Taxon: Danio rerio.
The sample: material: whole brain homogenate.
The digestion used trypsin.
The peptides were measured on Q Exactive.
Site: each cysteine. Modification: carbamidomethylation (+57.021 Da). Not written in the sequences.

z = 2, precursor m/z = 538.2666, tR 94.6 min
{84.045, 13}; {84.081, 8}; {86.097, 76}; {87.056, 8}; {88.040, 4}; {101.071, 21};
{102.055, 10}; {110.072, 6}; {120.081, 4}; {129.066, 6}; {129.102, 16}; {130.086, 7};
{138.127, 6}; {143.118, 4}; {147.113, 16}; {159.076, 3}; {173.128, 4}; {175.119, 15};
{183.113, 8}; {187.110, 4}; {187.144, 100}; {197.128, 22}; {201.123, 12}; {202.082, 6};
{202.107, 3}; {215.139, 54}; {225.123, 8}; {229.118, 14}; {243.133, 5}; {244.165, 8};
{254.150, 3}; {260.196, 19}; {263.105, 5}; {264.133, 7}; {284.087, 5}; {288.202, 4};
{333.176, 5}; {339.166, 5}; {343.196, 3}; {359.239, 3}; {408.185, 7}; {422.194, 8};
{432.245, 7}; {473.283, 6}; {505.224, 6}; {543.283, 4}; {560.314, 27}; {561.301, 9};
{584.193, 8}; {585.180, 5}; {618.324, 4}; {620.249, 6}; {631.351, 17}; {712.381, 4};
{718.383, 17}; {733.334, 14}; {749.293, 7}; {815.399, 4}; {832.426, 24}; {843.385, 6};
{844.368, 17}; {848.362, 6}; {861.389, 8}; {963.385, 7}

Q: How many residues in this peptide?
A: The peptide is 10 residues long.

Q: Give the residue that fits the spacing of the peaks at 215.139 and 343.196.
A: Between the peaks lies a gap of 128.057, matching glutamine (Q), for which the residue mass is 128.059.

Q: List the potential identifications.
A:
- TIQGDEGDLK (0.99)

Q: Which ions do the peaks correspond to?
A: immonium E-H2O 84.045, immonium K-NH3 84.081, immonium L/I 86.097, immonium D 88.040, immonium Q 101.071, immonium E 102.055, y1-H2O 129.102, y1-NH3 130.086, y1 147.113, a2 187.144, b2-H2O 197.128, int(DL-CO) 201.123, b2 215.139, int(DL) 229.118, y2 260.196, b3 343.196, y8-H2O 2+ 422.194, y4 432.245, y7 733.334, y8-H2O 843.385, y8-NH3 844.368, y8 861.389
Likely also present: EINSASNALR (2+), giving y1 175.119, b2 243.133, y2 288.202, y3 359.239, y4 473.283, y5 560.314, y6 631.351, y7 718.383, y8 832.426